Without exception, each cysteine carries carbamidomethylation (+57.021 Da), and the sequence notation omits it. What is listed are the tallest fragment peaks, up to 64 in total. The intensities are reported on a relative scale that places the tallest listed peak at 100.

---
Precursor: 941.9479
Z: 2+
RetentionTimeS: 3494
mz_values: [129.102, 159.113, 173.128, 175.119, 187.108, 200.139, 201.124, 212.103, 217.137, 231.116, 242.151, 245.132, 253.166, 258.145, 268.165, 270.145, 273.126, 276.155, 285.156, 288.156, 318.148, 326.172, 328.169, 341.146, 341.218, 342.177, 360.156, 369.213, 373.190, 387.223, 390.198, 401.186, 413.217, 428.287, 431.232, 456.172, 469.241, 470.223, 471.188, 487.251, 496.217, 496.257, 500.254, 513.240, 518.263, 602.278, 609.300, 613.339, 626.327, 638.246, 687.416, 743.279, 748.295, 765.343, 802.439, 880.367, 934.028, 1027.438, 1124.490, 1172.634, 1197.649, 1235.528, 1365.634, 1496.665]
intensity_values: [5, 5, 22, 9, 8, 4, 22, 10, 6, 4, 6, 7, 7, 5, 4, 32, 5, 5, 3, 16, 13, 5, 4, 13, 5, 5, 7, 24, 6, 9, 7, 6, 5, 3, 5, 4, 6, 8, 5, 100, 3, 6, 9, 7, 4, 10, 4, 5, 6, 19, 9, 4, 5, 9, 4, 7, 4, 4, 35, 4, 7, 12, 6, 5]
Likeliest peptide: TVSVMLQPFDYDPNEK (very high, 99%)
Chemical formula: C84H127N19O28S
Error: -0.3 ppm
Intensity explained: 78%
Bonds covered: 12 of 15
Species: Homo sapiens
Observed mass: 1881.881 Da
Residues the ladder does not order: T1-V2, L6-Q7, E15-K16
Peak labels:
129.102: y1-H2O
159.113: int(VS-CO)
173.128: a2
187.108: int(VS)
201.124: b2
212.103: int(PN)
217.137: int(ML-CO)
231.116: int(VM)
242.151: int(LQ)
245.132: int(ML)
258.145: y2-H2O
270.145: b3-H2O
276.155: y2
288.156: b3
318.148: int(SVM)
341.146: int(PNE)
360.156: int(PFD)
369.213: b4-H2O
373.190: int(MLQ)
387.223: b4
390.198: y3
431.232: int(SVML)
456.172: int(DPNE)
469.241: y4-H2O
470.223: y4-NH3
487.251: y4
500.254: b5-H2O
518.263: b5
602.278: y5
613.339: b6-H2O
638.246: int(PFDYD)
765.343: y6
880.367: y7
1027.438: y8
1124.490: y9
1235.528: y10-NH3
1365.634: y11
1496.665: y12

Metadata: This one is from Homo sapiens. Sample details: clinical group: histologically normal; time: adult; material: monocytes; extract: basic reversed-phase peptide fractionation; method: basic reversed-phase fractionation, LTQ Orbitrap Elite; fraction: 26. These are HCD spectra.